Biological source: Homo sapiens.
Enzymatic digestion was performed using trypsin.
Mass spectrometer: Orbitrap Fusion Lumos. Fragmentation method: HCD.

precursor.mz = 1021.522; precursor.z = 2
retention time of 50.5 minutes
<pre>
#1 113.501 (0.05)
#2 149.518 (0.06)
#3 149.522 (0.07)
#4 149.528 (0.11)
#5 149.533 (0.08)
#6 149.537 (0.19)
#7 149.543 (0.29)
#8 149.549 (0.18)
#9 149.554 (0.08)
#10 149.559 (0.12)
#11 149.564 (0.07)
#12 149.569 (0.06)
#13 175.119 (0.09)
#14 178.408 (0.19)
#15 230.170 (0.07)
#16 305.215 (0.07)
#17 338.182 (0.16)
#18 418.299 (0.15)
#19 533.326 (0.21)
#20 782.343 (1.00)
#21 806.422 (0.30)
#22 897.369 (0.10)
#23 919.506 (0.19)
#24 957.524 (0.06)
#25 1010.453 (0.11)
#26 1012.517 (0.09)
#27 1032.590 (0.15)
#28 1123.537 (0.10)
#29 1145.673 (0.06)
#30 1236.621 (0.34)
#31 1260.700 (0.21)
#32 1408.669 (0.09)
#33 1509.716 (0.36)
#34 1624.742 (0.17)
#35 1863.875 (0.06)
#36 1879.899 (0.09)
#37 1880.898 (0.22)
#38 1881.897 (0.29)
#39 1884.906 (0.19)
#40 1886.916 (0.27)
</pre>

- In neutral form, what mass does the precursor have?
  With 1.00728 as the proton mass, (m/z − 1.00728) × 2 = 2041.029 Da.

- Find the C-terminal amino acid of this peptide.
  Arginine, i.e. R.

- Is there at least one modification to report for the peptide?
  Yes, it is modified: a TMTpro tag on the N-terminus.

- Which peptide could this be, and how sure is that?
  #1 (tmtpro)-LDTGDIIIDGGNSEYR (firm)

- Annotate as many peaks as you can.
  782.343	y7
1509.716	y14
1236.621	y11
806.422	b5
533.326	b2
1260.700	b9
919.506	b6
1624.742	y15
338.182	y2
1032.590	b7
418.299	b1
1010.453	y9
1123.537	y10
897.369	y8
1408.669	y13
175.119	y1
1012.517	prec-H2O²⁺
305.215	whole tag
1145.673	b8

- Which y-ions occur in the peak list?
  y1, y2, y7, y8, y9, y10, y11, y13, y14 and y15.

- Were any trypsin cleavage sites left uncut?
  Missed cleavages: none.

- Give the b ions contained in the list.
  b1, b2, b5, b6, b7, b8 and b9.

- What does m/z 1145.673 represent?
  The signal at m/z 1145.673 is annotated b8: the first 8 residues (LDTGDIII), charge 1+.